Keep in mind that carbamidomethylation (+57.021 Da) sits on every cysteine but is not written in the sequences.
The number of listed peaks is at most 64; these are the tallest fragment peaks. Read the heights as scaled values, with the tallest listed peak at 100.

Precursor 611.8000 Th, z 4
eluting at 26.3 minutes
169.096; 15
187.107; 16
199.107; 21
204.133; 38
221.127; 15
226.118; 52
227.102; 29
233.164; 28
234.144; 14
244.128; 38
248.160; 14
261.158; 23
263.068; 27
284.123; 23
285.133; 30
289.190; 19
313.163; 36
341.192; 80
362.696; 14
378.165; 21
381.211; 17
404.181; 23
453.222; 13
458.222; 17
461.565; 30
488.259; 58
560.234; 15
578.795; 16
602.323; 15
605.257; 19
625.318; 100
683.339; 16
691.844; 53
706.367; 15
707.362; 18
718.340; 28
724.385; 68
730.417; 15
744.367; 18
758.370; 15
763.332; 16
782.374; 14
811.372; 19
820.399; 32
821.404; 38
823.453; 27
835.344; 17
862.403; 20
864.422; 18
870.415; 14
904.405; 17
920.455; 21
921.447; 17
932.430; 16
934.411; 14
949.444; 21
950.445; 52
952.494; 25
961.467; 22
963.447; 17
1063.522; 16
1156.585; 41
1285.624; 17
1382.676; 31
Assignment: VDKDM[+15.9949]ITDKPEGFEVVHFHGK, high
Chemical formula: C109H166N28O34S
Theoretical neutral mass: 2443.1842 Da
Cleavages seen: 15 of 20
Protein match: DNA 3'-5' helicase (Fjoh_3773, A5FDD0)
Location: 307-327
Observed mass: 2443.171 Da
Residues whose order the peaks leave open: D2-D4, T7-D8, G12-F13, G20-K21
Assignments:
a2	187.107
internal PE-CO	199.107
y2	204.133
internal PE	227.102
internal DK	244.128
internal DM[+15.9949]	263.068
internal PEG	284.123
internal HF	285.133
y5 2+	313.163
y3	341.192
y6 2+	362.696
b4	458.222
y12 3+	461.565
y4	488.259
internal PEGFE	560.234
y10 2+	578.795
b5	605.257
y5	625.318
y12 2+	691.844
y6-NH3	707.362
b6	718.340
y6	724.385
y20 3+	782.374
b14 2+	811.372
y7	823.453
b8-CH4SO	870.415
b8	934.411
y8	952.494
y10	1156.585
y11	1285.624
y12	1382.676

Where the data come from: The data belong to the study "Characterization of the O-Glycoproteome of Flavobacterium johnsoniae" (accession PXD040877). Source organism: Flavobacterium johnsoniae UW101. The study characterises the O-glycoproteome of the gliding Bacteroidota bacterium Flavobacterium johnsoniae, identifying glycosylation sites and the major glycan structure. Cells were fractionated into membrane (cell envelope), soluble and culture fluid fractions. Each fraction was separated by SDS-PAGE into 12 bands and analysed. Sample conditions: strain: UW101; material: soluble fraction; extract: SDS-PAGE gel bands, trypsin digest. Proteins were digested with trypsin. Spectrometer: Orbitrap Fusion Lumos.